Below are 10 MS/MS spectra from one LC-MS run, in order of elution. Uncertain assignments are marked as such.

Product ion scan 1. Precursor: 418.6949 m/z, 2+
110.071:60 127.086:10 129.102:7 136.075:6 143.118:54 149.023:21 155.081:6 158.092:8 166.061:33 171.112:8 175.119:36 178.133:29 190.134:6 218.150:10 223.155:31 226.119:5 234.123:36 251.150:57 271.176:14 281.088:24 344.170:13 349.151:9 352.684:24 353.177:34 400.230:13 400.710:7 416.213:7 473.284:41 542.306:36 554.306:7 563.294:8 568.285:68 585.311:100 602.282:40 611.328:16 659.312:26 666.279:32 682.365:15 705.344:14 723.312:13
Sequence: GLGEM[Oxidation]DAK
Estimated confidence: good
PTMs: oxidation on M5 | Chemical formula: C33H57N9O14S | Residues the ladder does not order: G1-L2, G3-D6, A7-K8
Peak assignments: a2 = 143.118, y6-CH4SO = 602.282, y6 = 666.279, y2 = 218.150, b2 = 171.112, y1-H2O = 129.102, y4-CH4SO = 416.213

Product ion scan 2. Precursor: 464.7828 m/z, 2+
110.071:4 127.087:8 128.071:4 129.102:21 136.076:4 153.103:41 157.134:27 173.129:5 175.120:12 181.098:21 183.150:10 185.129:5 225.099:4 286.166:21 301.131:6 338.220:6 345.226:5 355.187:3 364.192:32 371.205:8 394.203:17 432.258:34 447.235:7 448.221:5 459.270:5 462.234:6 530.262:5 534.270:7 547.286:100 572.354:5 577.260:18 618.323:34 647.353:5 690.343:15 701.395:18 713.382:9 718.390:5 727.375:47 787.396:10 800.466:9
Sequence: KVELAAAAR
Estimated confidence: good
PTMs: none | Chemical formula: C40H73N13O12 | Residues the ladder does not order: none
Peak assignments: y7 = 701.395, y1 = 175.120, y8 = 800.466, y4-NH3 = 371.205, y5 = 459.270, y6 = 572.354

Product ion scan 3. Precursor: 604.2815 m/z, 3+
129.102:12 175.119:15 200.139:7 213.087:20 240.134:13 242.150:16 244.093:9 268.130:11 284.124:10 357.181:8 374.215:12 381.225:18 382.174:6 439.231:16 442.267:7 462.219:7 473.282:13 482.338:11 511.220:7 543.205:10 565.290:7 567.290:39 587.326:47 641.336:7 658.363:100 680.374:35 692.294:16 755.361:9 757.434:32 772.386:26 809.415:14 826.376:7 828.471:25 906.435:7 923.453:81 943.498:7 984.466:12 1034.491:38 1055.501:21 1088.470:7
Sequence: M[Oxidation]GGLTTDPVPTGGDDPHK
Estimated confidence: tentative
Peak assignments: y3 = 381.225, b7 = 692.294, y1-H2O = 129.102, y9^2+ = 462.219, y8 = 826.376
Likely interfering peptide: AKIESENPDAVANVQAR (3+, m/z 604.65): y1 = 175.119, b2 = 200.139, y3 = 374.215, b4 = 442.267, y4 = 473.282, y5 = 587.326, y6 = 658.363, y7 = 757.434, b7 = 772.386, y8 = 828.471, y9 = 943.498, b9 = 984.466, b10 = 1055.501

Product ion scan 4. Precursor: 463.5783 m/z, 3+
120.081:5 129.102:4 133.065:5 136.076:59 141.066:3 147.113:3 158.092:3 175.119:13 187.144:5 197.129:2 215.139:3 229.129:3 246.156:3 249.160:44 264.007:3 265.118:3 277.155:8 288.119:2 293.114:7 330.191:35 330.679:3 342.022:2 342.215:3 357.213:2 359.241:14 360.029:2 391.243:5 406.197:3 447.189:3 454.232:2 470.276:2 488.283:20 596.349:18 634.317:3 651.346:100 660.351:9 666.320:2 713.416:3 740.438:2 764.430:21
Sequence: ADTIQVTPQM[Oxidation]LR
Estimated confidence: tentative
Peak assignments: y5-CH4SO = 596.349, y1 = 175.119, y5 = 660.351, y5^2+ = 330.679, y1-NH3 = 158.092, b3 = 288.119
Likely interfering peptide: YLYEIAR (2+, m/z 464.25): y2 = 246.156, b2 = 277.155, y3 = 359.241, y4 = 488.283, y5 = 651.346, y6 = 764.430

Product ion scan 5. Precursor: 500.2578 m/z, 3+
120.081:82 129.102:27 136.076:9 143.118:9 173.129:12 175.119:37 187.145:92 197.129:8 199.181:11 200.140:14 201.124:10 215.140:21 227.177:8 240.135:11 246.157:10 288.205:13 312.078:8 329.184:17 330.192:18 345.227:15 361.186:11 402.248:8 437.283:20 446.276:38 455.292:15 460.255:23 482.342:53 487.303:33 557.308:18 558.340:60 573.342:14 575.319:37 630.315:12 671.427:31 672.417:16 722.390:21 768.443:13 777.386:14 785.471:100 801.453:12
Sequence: GVEKDTFFETVAR
Estimated confidence: firm
PTMs: none | Chemical formula: C67H103N17O22 | Residues the ladder does not order: G1-T6
Peak assignments: Imm-F = 120.081, y4 = 446.276, y1 = 175.119, y5 = 575.319, a2 = 129.102, y6 = 722.390, y5-H2O = 557.308, y3 = 345.227, b7 = 777.386, b6 = 630.315, y2 = 246.157
Likely interfering peptide: TLNLAAQLR (2+, m/z 500.30): b2 = 215.140, y2 = 288.205, b3 = 329.184, y4 = 487.303, y5 = 558.340, y6 = 671.427, y7 = 785.471

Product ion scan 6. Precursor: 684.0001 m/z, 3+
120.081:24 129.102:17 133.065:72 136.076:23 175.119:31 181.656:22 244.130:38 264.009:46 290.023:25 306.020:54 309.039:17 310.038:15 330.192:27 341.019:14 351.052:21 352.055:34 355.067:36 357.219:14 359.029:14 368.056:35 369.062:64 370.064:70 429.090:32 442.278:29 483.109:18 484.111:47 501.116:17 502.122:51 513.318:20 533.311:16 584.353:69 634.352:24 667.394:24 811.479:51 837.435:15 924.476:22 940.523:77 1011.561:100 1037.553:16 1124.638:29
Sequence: TWLTAQSGQGEDAATSTLGR
Estimated confidence: tentative
Peak assignments: y1 = 175.119, y6 = 634.352, y5 = 533.311
Likely interfering peptide: SGVLAEQVAAGPLR (2+, m/z 684.39): b3 = 244.130, y4 = 442.278, y5 = 513.318, y6 = 584.353, y8 = 811.479, y9 = 940.523, y10 = 1011.561, y11 = 1124.638

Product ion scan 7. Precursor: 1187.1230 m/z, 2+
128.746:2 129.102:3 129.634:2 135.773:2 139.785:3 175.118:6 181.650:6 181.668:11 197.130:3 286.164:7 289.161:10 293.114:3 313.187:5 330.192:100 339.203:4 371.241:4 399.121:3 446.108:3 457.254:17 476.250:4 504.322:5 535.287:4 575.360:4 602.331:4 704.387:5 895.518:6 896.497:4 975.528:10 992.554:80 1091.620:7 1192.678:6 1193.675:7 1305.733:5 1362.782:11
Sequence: VAAAAYETAYGLTVPPPVIAENR
Estimated confidence: good
PTMs: none | Chemical formula: C108H169N27O33 | Residues the ladder does not order: V1-A4, A5-Y10, P15-V18, I19-E21
Peak assignments: y9 = 992.554, y13 = 1362.782, y2 = 289.161, y9-NH3 = 975.528, y11 M+1 = 1193.675, y10 = 1091.620, y11 = 1192.678, y1 = 175.118, y12 = 1305.733, b4 = 313.187, y5 = 602.331, YE internal = 293.114, VP internal = 197.130

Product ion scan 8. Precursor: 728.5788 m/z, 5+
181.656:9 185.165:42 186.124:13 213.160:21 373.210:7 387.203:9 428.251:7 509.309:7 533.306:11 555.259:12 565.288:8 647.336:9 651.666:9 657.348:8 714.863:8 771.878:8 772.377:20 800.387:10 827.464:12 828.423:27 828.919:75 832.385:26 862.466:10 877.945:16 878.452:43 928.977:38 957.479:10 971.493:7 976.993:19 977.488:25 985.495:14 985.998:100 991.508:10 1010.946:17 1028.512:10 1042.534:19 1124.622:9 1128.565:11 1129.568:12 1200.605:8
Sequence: LADVVSAIGKPELVIIGANDPEAM[Oxidation]FLHTEEC[Carbamidomethyl]RK
Estimated confidence: tentative
Peak assignments: y13^2+ = 832.385, y17^2+ = 1010.946, y13^3+ = 555.259, y13-CH4SO^2+ = 800.387, y25^3+ = 957.479
Likely interfering peptide: VLNTVLDDLAHETLDASTVR (3+, m/z 728.05): b2 = 213.160, b4 = 428.251, y5 = 533.306, y8 = 862.466, y9 = 991.508, y10 = 1128.565

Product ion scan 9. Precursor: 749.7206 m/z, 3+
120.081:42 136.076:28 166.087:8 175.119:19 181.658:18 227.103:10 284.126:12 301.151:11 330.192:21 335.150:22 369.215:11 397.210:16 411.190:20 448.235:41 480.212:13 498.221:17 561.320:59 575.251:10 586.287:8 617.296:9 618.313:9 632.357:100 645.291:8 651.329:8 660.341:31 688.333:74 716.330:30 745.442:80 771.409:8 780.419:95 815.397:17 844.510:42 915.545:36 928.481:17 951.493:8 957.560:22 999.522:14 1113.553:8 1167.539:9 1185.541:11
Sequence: AGYPEGIPPTDSFAVLALLC[Carbamidomethyl]R
Estimated confidence: firm
PTMs: carbamidomethylation on C20 | Chemical formula: C102H159N25O30S | Residues the ladder does not order: A1-G6, P8-S12
Peak assignments: y5 = 632.357, y14^2+ = 780.419, y6 = 745.442, b7 = 688.333, y4 = 561.320, Imm-F = 120.081, y7 = 844.510, y3 = 448.235, y8 = 915.545, a7 = 660.341, Imm-Y = 136.076, y2 = 335.150, PPTD internal = 411.190, y1 = 175.119, PPTDS internal = 498.221, PEGI internal = 397.210, PEG internal = 284.126, b12 = 1185.541, b6 = 575.251, PE internal = 227.103, b12-H2O = 1167.539, y14-H2O^2+ = 771.409, PPTDSF internal = 645.291

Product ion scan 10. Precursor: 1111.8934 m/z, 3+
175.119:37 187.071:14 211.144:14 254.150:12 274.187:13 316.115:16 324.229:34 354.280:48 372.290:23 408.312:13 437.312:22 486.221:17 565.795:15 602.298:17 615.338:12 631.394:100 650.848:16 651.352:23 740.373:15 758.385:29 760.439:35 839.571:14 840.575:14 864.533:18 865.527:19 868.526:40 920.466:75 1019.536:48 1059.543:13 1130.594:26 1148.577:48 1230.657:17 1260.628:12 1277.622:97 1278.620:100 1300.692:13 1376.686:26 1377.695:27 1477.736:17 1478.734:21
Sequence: SFGGGPVGVSTLAVAVGEEAATVEEVC[Carbamidomethyl]EPFLVR
Estimated confidence: good
PTMs: carbamidomethylation on C27 | Chemical formula: C147H233N37O49S | Residues the ladder does not order: S1-V7, G8-V9, S10-L12, V14-A15, V16-A21, P29-L31
Peak assignments: y5 = 631.394, y10 M+1 = 1278.620, y10 = 1277.622, y7 = 920.466, y9 = 1148.577, y8 = 1019.536, y1 = 175.119, y6 = 760.439, b9 = 758.385, y11 M+1 = 1377.695, y11 = 1376.686, b13 = 1130.594, y12 M+1 = 1478.734, y12 = 1477.736, b7 = 602.298, GEE internal = 316.115, b9-H2O = 740.373, y9-H2O^2+ = 565.795, GE internal = 187.071, b15 = 1300.692, y2 = 274.187, b12 = 1059.543, GPV internal = 254.150

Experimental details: The sample analysed here came from Mycobacterium tuberculosis H37Rv. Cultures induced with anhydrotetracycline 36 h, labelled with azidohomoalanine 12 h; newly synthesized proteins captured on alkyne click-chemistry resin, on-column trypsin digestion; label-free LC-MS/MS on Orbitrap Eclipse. The proteins were cleaved with trypsin. Acquired on Orbitrap Eclipse.